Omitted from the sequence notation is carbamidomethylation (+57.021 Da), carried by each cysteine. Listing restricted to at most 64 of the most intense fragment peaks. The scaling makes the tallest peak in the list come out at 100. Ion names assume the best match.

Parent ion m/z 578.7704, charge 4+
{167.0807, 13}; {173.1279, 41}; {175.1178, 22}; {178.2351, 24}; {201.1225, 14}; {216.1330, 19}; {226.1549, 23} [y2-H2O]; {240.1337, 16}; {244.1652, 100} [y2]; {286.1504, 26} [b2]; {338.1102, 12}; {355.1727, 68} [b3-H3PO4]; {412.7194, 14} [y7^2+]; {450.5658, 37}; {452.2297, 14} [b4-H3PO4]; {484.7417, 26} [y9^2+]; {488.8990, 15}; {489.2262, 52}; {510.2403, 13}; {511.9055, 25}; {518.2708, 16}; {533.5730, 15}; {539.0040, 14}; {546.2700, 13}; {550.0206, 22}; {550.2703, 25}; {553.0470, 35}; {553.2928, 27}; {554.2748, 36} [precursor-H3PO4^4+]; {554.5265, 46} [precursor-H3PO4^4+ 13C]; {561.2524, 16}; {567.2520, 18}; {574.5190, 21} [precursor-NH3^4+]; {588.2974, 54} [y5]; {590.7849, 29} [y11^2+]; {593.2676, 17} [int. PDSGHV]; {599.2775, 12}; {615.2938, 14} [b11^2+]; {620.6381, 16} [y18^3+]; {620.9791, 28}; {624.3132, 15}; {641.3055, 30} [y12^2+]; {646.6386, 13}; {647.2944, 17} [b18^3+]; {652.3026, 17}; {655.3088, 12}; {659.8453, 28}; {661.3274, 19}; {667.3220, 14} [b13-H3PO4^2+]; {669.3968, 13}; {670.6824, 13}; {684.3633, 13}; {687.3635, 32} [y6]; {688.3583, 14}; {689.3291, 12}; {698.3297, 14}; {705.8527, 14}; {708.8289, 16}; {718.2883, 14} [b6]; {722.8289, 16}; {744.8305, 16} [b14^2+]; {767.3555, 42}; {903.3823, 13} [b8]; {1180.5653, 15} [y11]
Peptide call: RES(+79.97)PPAGQKTPDSGHVSQEPK
Confidence: firm
Modified residues: phosphorylation on S3; Molecular formula: C93H151N30O37P; Theoretical neutral mass: 2311.0594 Da; Share of listed intensity explained: 45%; Backbone bonds with an ion: 13 of 20; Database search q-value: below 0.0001; Protein: Rap1 GTPase-activating protein 1 (Rap1gap, A2ALS5); Location: 513-533; Observed mass: 2311.052 Da

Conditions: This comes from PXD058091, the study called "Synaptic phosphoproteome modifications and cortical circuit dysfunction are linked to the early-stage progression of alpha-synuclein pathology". Sample organism: Mus musculus. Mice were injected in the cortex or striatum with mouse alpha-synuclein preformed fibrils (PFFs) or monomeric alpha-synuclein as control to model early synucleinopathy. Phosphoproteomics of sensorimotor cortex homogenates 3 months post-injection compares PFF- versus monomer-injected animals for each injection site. Cortex homogenized in ammonium bicarbonate with inhibitors, acetone precipitated, reduced/alkylated (iodoethanol), barocycler trypsin digestion, C18 desalting, PolyMAC phosphopeptide enrichment; nanoLC C18 160-min gradient, Orbitrap Fusion Lumos DDA HCD. Experimental condition: strain: C57; material: sensorimotor cortex homogenate; treatment: alpha-synuclein preformed fibrils; time: 3 months post-injection; extract: phosphopeptide enrichment (PolyMAC). Cleavage enzyme: trypsin. These are HCD spectra acquired on Orbitrap Fusion Lumos.